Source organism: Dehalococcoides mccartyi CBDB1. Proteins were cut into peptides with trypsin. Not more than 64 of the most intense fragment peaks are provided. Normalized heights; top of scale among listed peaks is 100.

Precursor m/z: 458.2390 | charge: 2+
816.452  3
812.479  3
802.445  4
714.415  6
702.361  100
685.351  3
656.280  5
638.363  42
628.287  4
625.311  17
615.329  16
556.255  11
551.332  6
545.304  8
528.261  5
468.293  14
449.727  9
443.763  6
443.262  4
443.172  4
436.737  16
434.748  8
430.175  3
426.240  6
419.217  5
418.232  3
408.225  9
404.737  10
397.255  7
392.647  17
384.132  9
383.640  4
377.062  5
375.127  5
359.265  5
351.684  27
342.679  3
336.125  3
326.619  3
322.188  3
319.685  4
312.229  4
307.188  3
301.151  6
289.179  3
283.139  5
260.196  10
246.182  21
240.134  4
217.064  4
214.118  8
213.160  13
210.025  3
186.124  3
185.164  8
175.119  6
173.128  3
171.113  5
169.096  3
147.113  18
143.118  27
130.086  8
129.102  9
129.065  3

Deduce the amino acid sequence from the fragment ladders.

In neutral form, the 2+ precursor at m/z 458.2390 has a mass of 914.463 Da.

From the C-terminus, the y series, with water plus one proton (19.018) as its origin:
y1 147.113: +128.095 = K
y2 260.196: +113.083 = L/I
y3 397.255: +137.059 = H
y4 468.293: +71.038 = A
y5 615.329: +147.036 = M(+15.99)
y6 702.361: +87.032 = S
Gap from the last y ion to MH+: 213.11 = possibly G + R, or N + V (order not shown)

Starting from a proton (1.007), the b series reads from the N-terminus:
b2 214.118: +213.111 = possibly G + R, or N + V (order not shown)
b3 301.151: +87.033 = S
b? 656.280: +355.129 = a gap, not read here
Taking water and the last b ion from MH+ leaves 241.18 = possibly K + L/I (order not shown)

The steps fix (213.111 Da)SM[Oxidation]AHLK, where a mass stands for residues that they leave open. Mass does not tell L from I, so L stands for either.

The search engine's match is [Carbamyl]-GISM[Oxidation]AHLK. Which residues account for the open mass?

The gap of 213.111 is [Carbamyl]-GI, calculated 213.111.
The peptide's calculated mass is 914.464 Da.

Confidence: 85%
Labelled peaks:
129.10	y1-H2O
130.09	y1-NH3
147.11	y1
186.12	a2
214.12	b2
260.20	y2
283.14	b3-H2O
301.15	b3
319.69	y6-CH4SO 2+
322.19	int AHL
342.68	y6-H2O 2+
351.68	y6 2+
397.26	y3
408.23	y7 2+
426.24	parent-CH4SO 2+
430.18	b4-H2O
443.17	int SM[Oxidation]AH
449.73	parent-NH3 2+
468.29	y4
551.33	y5-CH4SO
615.33	y5
628.29	a6
638.36	y6-CH4SO
656.28	b6
702.36	y6